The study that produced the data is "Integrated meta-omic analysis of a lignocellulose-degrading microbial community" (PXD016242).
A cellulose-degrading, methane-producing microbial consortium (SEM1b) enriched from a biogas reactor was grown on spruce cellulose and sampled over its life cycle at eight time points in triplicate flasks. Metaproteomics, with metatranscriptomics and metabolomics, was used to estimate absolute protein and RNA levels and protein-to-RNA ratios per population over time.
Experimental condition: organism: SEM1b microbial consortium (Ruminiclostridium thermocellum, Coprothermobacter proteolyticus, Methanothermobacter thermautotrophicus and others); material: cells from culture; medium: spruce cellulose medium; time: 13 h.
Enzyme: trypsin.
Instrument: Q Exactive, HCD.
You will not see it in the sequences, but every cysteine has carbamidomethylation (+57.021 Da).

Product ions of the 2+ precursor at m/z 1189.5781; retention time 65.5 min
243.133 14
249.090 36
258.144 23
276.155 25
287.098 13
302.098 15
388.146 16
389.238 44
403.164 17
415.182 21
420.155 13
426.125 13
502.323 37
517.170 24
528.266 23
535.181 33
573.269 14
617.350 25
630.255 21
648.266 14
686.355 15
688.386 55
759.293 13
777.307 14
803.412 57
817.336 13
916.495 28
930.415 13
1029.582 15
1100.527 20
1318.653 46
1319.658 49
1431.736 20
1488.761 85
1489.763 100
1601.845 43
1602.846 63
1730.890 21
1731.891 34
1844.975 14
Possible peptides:
1. M(ox)TGNDLELGIECLIDADILEK 99%
Elemental formula: C100H168N24O38S2 | Explained intensity: 89% | Bonds covered: 16 of 20 | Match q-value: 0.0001 | Protein: Beta sliding clamp (Cthe_2372, A3DHZ5) | Residues: 43-63 | Organism: Acetivibrio thermocellus | Precursor neutral mass: 2377.142 Da | Order taken from the database: M1-T2, G3-N4, E11-C12, E20-K21
Ions assigned: 243.133 = int LE | 249.090 = b2 | 258.144 = y2-H2O | 276.155 = y2 | 287.098 = int GND | 302.098 = int DAD | 388.146 = int TGND | 389.238 = y3 | 403.164 = int IEC | 415.182 = int IDAD | 420.155 = b4 | 502.323 = y4 | 517.170 = b5-H2O | 535.181 = b5 | 617.350 = y5 | 630.255 = b6-H2O | 648.266 = b6 | 688.386 = y6 | 759.293 = b7-H2O | 777.307 = b7 | 803.412 = y7 | 916.495 = y8 | 1029.582 = y9 | 1318.653 = y11 | 1319.658 = y11+i | 1431.736 = y12 | 1488.761 = y13 | 1489.763 = y13+i | 1601.845 = y14 | 1602.846 = y14+i | 1730.890 = y15 | 1731.891 = y15+i